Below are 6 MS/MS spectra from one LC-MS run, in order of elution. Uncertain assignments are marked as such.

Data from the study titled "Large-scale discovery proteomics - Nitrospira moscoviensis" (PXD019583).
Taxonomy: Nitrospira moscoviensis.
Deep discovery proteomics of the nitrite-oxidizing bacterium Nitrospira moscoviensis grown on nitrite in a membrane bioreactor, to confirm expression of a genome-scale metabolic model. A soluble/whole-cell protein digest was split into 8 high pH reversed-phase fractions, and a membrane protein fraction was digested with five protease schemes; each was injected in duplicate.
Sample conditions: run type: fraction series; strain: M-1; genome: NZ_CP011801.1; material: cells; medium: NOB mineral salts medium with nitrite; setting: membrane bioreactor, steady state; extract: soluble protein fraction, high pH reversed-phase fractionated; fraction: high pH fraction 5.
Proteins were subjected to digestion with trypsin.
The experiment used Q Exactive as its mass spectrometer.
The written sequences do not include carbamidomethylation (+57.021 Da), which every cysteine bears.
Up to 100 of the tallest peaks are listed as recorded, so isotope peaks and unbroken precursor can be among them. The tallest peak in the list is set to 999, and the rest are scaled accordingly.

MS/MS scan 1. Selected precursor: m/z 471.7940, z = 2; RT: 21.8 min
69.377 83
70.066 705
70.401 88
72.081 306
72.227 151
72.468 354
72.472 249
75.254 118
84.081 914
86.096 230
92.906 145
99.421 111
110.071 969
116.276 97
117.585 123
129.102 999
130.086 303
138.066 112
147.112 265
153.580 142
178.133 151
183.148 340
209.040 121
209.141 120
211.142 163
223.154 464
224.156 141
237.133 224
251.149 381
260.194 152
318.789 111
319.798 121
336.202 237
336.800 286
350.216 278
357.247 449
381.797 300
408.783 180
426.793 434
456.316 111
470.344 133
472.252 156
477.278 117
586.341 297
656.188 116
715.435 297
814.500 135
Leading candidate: HLVHVPLK (almost certain, 99%)
What each peak is:
147.112  y1 +K
260.194  y2 +L
357.247  y3 +P
456.316  y4 +V
251.149  b2 +HL
350.216  b3 +V
586.341  b5 +HV
129.102  y1-H2O
130.086  y1-NH3
223.154  a2
183.148  PL-CO internal
211.142  PL internal
237.133  VH internal
336.202  VHV internal
70.066  imm P
72.081  imm V
84.081  imm K-NH3
86.096  imm L/I
110.071  imm H
224.156  a2 isotope

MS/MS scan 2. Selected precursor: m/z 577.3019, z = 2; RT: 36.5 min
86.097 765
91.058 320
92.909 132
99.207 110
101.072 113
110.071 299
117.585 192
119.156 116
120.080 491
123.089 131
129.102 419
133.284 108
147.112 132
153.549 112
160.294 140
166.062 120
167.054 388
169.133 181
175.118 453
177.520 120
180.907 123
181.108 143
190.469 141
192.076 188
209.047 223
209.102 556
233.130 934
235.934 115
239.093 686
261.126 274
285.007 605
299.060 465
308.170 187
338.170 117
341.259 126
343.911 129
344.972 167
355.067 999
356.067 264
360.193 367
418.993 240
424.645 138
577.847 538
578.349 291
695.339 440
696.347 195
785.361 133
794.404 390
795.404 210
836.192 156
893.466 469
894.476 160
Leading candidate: M[+15.9949]IVVGASAYAR (highly likely, 90%)
What each peak is:
175.118  y1 +R
695.339  y7
794.404  y8 +V
893.466  y9 +V
261.126  b2 +M[+15.9949]I
360.193  b3 +V
233.130  a2
86.097  imm L/I
696.347  y7 isotope
795.404  y8 isotope
894.476  y9 isotope

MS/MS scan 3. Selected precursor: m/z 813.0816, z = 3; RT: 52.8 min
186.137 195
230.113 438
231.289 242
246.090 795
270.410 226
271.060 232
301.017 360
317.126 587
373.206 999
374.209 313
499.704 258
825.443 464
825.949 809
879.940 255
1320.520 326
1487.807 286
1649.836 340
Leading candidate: MNATQIEPTATLAHLQESKPEK (about even, 60%)
What each peak is:
373.206  y3 +PEK
825.443  y15 2+
246.090  b2 +MN
317.126  b3 +A
230.113  TQ internal
374.209  y3 isotope
825.949  y15 2+ isotope

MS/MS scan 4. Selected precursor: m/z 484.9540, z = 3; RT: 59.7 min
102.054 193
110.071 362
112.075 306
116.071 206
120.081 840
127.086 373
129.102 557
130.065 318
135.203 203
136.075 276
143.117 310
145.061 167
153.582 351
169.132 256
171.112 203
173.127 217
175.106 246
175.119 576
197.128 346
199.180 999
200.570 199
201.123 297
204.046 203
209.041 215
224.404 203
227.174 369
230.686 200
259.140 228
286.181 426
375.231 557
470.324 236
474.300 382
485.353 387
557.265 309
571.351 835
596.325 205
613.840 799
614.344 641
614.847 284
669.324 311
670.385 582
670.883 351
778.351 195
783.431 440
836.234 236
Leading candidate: LLGLRDDVPVVTR (almost certain, 99%)
What each peak is:
175.119  y1 +R
375.231  y3 +VT
474.300  y4 +V
571.351  y5 +P
286.181  y5 2+
613.840  y11 2+
670.385  y12 2+ +L
227.174  b2 +LL
783.431  b7
259.140  y2-NH3
199.180  a2
143.117  LG-CO internal
169.132  VP-CO internal
171.112  LG internal
173.127  VT-CO internal
197.128  VP internal
201.123  VT internal
614.344  y11 2+ isotope
614.847  y11 2+ 2nd isotope
670.883  y12 2+ isotope

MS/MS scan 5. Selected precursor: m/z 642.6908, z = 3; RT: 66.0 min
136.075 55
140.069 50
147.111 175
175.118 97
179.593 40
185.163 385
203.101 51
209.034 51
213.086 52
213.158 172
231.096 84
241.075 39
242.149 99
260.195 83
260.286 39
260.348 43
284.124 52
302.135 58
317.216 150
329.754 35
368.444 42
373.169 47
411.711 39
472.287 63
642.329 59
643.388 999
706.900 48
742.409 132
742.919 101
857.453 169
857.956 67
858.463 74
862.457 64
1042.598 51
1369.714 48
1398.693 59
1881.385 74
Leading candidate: VLTEAAINGREDNLLGLK (highly likely, 90%)
What each peak is:
147.111  y1 +K
260.195  y2 +L
317.216  y3 +G
742.409  y14 2+
857.453  y16 2+ +TE
213.158  b2 +VL
185.163  a2
203.101  TE-CO internal
213.086  TE-H2O internal
231.096  TE internal
284.124  TEA-H2O internal
302.135  TEA internal
373.169  TEAA internal
857.956  y16 2+ isotope
858.463  y16 2+ 2nd isotope

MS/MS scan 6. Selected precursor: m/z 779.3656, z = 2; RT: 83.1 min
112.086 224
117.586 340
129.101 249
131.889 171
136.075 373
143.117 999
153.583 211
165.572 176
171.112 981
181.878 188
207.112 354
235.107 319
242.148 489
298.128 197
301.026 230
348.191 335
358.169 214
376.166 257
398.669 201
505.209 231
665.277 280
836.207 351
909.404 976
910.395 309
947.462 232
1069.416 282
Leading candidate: AVAYLMPFMEEEK (highly likely, 90%)
What each peak is:
665.277  y5
909.404  y7 +PF
171.112  b2 +AV
242.148  b3 +A
129.101  y1-H2O
143.117  a2
207.112  AY-CO internal
235.107  AY internal
348.191  AYL internal
376.166  MPF internal
505.209  PFME internal
136.075  imm Y